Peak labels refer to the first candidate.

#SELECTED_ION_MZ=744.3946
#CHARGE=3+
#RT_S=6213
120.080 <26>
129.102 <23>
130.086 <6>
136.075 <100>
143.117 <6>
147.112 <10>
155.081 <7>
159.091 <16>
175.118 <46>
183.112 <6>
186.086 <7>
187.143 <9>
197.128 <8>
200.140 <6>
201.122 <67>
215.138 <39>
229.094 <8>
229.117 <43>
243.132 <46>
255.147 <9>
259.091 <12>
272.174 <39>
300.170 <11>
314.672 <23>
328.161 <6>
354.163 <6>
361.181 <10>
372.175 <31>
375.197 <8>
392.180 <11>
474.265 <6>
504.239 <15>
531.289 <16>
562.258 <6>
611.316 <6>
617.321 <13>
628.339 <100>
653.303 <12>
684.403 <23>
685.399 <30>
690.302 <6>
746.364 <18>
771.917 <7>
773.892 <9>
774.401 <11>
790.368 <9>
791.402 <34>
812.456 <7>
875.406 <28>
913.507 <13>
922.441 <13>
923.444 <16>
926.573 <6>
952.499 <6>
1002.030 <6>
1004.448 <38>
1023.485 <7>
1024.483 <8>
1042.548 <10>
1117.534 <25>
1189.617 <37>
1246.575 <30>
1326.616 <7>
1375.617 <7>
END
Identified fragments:
a2 201.122
y1 175.118
b2 229.117
y6 685.399
immonium F 120.080
b14^2+ 13C 774.401
b14^2+ 773.892
y14^2+ 771.917
y17^2+ 952.499
y18^2+ 1002.030
y8 926.573
Best match: VEVFDVPGPVLDLKPVVTNR and a calcium ion in place of two protons (+37.947 Da), position not fixed by the fragments
P(correct): 40%
Runners-up: none
Observed mass: 2230.162 Da

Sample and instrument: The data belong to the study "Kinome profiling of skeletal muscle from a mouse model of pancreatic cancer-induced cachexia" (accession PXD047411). Origin (species): Mus musculus. Experimental condition: strain: C57BL/6J; material: quadriceps muscle; extract: multiplexed kinase inhibitor bead enrichment. The peptides result from digestion with trypsin. Instrument = Q Exactive HF; fragmentation = HCD.